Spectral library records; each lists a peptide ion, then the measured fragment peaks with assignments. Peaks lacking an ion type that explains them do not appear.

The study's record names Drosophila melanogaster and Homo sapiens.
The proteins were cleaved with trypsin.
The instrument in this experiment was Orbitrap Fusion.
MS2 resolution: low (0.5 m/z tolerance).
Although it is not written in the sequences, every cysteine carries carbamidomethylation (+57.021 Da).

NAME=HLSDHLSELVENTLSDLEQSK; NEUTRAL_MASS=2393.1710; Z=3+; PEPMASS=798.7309
m/e  int  annotation
129.06  6  y(1)-H2O
147.04  6  y(1)
217.10  5  y(2)-NH3
223.14  9  a(2)
234.11  9  y(2)
251.09  14  b(2)
295.67  7  b(5)^2
344.16  6  y(3)-H2O
345.17  10  y(3)-NH3
352.20  7  b(6)^2
362.21  9  y(3)
395.53  15  b(7)^2
451.24  37  b(8)-H2O^2
453.16  6  b(4)
460.26  100  b(8)^2 or y(8)^2
491.19  10  y(4)
516.65  61  b(9)^2
566.33  22  b(10)^2
590.18  10  b(5)
604.24  10  y(5)
630.88  29  b(11)^2
687.85  19  b(12)^2
703.27  14  b(6)
719.23  10  y(6)
729.46  22  b(13)-H2O^2 or y(13)-H2O^2
738.42  18  y(13)^2 or b(13)^2
788.26  7  y(7)-H2O
790.37  5  b(7)
792.64  6  parent-H2O^3
806.27  39  y(7)
807.34  11  y(7) 13C
919.34  41  y(8) or b(8)
952.89  5  b(17)^2
1020.39  15  y(9)
1021.39  6  y(9) 13C
1032.30  21  b(9)
1033.36  5  b(9) 13C
1063.55  5  y(19)-H2O^2
1117.42  7  y(10)-NH3
1131.40  15  b(10)
1134.45  17  y(10)
1135.47  8  y(10) 13C
1246.49  5  y(11)-NH3
1263.45  7  y(11)
Confidence: 99%

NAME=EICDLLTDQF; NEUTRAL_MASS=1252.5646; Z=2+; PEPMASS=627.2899
m/e  int  annotation
120.06  89  imm(F)
166.09  87  y(1)
215.09  46  a(2)
225.13  15  b(2)-H2O
243.15  16  b(2)
276.08  95  y(2)-H2O
294.07  27  y(2)
385.09  26  b(3)-H2O
392.07  33  y(3)-NH3
403.08  9  b(3)
409.07  25  y(3)
493.15  12  y(4)-NH3
500.06  100  b(4)-H2O
501.10  17  b(4)-H2O 13C
510.07  9  y(4)
518.13  49  b(4)
603.19  28  a(5)
631.23  55  b(5)
632.15  18  b(5) 13C
744.25  18  b(6)
827.32  12  b(7)-H2O
Confidence: 99%

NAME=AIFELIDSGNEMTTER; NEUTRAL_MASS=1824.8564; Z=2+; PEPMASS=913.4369
m/e  int  annotation
120.09  71  imm(F)
157.09  31  a(2) or y(1)-H2O
175.12  47  y(1)
185.10  36  b(2)
332.09  29  b(3)
405.07  32  y(3)
461.06  75  b(4)
462.11  32  b(4) 13C
574.21  58  b(5)
637.12  37  y(5)
904.13  36  parent-H2O^2
937.34  31  y(8)
1024.42  75  y(9)
1025.26  31  y(9) 13C
1139.38  100  y(10)
1140.30  60  y(10) 13C
Confidence: 99%

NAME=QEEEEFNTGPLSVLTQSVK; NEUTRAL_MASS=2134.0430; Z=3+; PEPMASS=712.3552
m/e  int  annotation
120.11  34  imm(F)
129.04  12  y(1)-H2O
147.12  17  y(1)
230.10  9  a(2)
258.11  14  b(2)
333.23  18  y(3)
370.07  21  b(3)-NH3
444.16  9  y(4)-NH3
461.19  12  y(4)
499.12  13  b(4)-NH3
523.76  24  b(9)-H2O^2
536.36  36  y(10)^2
562.26  50  y(5)
563.26  13  y(5) 13C
581.29  9  b(10)^2
627.14  17  b(5)-H2O
645.14  20  b(5)
672.16  9  b(12)-H2O^2 or y(13)^2
675.29  81  y(6)
676.28  17  y(6) 13C
774.34  54  y(7)
775.30  21  y(7) 13C
792.22  16  b(6)
843.44  9  y(8)-H2O
861.42  100  y(8)
862.37  36  y(8) 13C
888.24  10  b(7)-H2O
906.37  14  b(7)
974.47  23  y(9)
1064.28  14  b(9)
1071.53  49  y(10)
1072.50  18  y(10) 13C
1128.57  22  y(11)
1129.56  9  y(11) 13C
Confidence: 99%

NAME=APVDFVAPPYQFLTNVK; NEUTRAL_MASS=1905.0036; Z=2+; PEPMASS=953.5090
m/e  int  annotation
120.04  8  imm(F)
141.03  13  a(2)
147.08  7  y(1)
169.05  35  b(2)
268.05  11  b(3)
355.17  8  a(4)
365.09  8  b(4)-H2O
383.16  31  b(4)
461.22  11  y(4)
502.17  21  a(5)
512.13  9  b(5)-H2O
530.19  43  b(5)
531.19  10  b(5) 13C
556.18  10  y(5)-H2O
601.24  42  a(6)
603.89  19  y(10)^2
611.20  9  b(6)-H2O
629.19  47  b(6)
630.11  12  b(6) 13C
672.28  13  a(7)
700.25  30  b(7)
701.29  10  b(7) 13C
704.26  9  y(6)-NH3
721.33  12  y(6)
849.33  8  y(7)
1109.51  15  y(9)
1189.57  15  y(10)-NH3
1190.60  8  y(10)-NH3 13C
1206.53  100  y(10)
1207.48  54  y(10) 13C
1277.55  25  y(11)
1278.54  14  y(11) 13C
Confidence: 99%